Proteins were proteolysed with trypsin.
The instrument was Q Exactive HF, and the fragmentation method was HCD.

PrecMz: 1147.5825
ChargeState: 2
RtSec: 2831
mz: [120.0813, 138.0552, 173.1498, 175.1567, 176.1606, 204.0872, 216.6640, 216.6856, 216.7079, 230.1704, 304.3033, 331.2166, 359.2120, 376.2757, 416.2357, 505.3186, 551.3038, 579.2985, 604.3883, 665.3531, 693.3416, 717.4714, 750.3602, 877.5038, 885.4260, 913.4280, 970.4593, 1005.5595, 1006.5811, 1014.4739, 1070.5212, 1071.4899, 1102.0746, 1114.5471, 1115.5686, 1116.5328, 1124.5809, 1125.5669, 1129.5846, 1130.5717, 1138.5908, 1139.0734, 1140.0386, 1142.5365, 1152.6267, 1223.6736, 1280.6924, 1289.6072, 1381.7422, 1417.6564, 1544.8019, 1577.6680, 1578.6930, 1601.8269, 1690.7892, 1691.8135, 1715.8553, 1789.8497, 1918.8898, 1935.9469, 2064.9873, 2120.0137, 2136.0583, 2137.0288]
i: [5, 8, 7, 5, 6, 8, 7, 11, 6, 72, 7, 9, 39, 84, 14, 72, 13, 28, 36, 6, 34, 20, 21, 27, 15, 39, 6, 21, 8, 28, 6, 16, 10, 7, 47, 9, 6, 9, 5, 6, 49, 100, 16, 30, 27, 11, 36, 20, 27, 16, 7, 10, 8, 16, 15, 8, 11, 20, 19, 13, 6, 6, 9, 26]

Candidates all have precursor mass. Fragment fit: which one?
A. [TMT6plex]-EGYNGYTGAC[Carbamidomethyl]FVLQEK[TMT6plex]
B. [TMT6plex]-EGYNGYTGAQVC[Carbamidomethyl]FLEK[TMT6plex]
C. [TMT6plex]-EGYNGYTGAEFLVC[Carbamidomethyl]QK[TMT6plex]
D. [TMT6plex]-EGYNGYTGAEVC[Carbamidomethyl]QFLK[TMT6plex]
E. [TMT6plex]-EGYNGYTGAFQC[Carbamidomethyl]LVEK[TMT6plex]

Chosen: E ([TMT6plex]-EGYNGYTGAFQC[Carbamidomethyl]LVEK[TMT6plex]).

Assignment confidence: firm
Assigned peaks: 120.08: F immonium, 230.17: tag ion, 331.22: a1, 359.21: b1, 376.28: y1, 416.24: b2, 505.32: y2, 551.30: a3, 579.30: b3, 604.39: y3, 693.34: b4, 717.47: y4, 750.36: b5, 877.50: y5, 885.43: a6, 913.43: b6, 1005.56: y6, 1014.47: b7, 1071.49: b8, 1138.59: parent-H2O++, 1139.07: parent-NH3++, 1142.54: b9, 1152.63: y7, 1223.67: y8, 1280.69: y9, 1289.61: b10, 1381.74: y10, 1417.66: b11, 1544.80: y11, 1577.67: b12, 1601.83: y12, 1690.79: b13, 1715.86: y13, 1789.85: b14, 1918.89: b15, 1935.95: y15